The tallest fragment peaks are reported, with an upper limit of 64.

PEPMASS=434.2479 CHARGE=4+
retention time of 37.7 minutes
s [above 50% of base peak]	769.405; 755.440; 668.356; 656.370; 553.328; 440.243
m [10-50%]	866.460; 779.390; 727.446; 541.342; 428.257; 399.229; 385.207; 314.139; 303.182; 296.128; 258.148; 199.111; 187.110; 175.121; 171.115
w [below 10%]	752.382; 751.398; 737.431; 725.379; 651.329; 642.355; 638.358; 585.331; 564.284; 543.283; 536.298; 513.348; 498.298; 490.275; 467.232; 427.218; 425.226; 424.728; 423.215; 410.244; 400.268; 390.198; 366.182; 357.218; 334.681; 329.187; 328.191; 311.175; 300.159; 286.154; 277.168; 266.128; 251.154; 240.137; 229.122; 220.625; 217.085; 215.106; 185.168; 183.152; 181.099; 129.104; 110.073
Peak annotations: 175.121 (y_1 +R), 303.182 (y_2 +Q), 440.243 (y_3 +H), 220.625 (y_3 2+), 553.328 (y_4 +I), 277.168 (y_4 2+), 668.356 (y_5 +D), 334.681 (y_5 2+), 769.405 (y_6 +T), 385.207 (y_6 2+), 866.460 (y_7 +P), 490.275 (y_8 2+ +I), 258.148 (b_2 +KE), 329.187 (b_3 +A), 428.257 (b_4 +V), 541.342 (b_5 +L), 656.370 (b_6 +D), 755.440 (b_7 +V), 286.154 (y_2-NH3), 423.215 (y_3-NH3), 536.298 (y_4-NH3), 651.329 (y_5-NH3), 751.398 (y_6-H2O), 752.382 (y_6-NH3), 424.728 (y_7-H2O 2+), 240.137 (b_2-H2O), 311.175 (b_3-H2O), 410.244 (b_4-H2O), 638.358 (b_6-H2O), 737.431 (b_7-H2O), 513.348 (a_5), 727.446 (a_7), 171.115 (internal AV), 181.099 (internal PT-H2O), 187.110 (internal DV-CO), 199.111 (internal PT), 215.106 (internal DV), 217.085 (internal TD), 229.122 (internal LD), 251.154 (internal IH), 266.128 (internal HQ), 296.128 (internal PTD-H2O), 300.159 (internal EAV), 314.139 (internal PTD), 328.191 (internal VLD), 366.182 (internal DIH), 399.229 (internal AVLD), 467.232 (internal TDIH), 564.284 (internal PTDIH), 110.073 (immonium H), 425.226 (y_7-H2O 2+ isotope)
Matches:
1. KEAVLDVIPTDIHQR, 0.99
Mods: none
Calculated mass: 1732.9472 Da
Intensity explained: 92%
Bond coverage: 13 of 14
Protein match: Fructose-1,6-bisphosphatase 1 (FBP1, P09467)
Position in protein: 300-314
Observed mass: 1732.962 Da
Order taken from the database: K1-E2

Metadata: The sample is from Homo sapiens. Fragmented using HCD.